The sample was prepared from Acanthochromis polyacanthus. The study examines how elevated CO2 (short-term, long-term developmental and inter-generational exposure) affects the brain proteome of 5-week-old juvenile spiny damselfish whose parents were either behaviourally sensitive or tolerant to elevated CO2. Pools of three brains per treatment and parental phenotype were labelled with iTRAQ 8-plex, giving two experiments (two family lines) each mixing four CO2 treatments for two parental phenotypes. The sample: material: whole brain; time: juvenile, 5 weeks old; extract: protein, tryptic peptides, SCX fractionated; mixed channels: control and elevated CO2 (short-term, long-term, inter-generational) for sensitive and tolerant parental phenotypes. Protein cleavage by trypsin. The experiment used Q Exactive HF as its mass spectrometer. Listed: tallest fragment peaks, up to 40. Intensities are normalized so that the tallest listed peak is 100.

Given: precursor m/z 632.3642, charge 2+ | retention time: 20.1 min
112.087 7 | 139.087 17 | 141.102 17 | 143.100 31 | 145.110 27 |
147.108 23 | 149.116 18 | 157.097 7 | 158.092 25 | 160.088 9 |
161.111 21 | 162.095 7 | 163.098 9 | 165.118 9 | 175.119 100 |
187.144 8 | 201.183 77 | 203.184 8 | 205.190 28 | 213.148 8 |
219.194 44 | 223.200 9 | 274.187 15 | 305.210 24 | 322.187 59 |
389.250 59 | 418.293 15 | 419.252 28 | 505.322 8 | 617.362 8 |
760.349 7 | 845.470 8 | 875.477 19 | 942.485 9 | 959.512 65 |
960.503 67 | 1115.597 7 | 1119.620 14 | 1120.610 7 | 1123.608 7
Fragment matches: y1 at 175.119; y3 at 389.250; y5 at 617.362; y7 at 845.470; b1 at 419.252; b5 at 875.477; y1-NH3 at 158.092; Imm-R-NH3 at 112.087; intact tag at 305.210
Candidates, best first:
* [iTRAQ8plex]-NVELDTLR | 95%
Modified residues: an iTRAQ 8-plex tag on the N-terminus | Calculated mass: 1262.7137 Da | Share of listed intensity explained: 30% | Bond coverage: 4 of 7 | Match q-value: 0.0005 | Observed mass: 1262.714 Da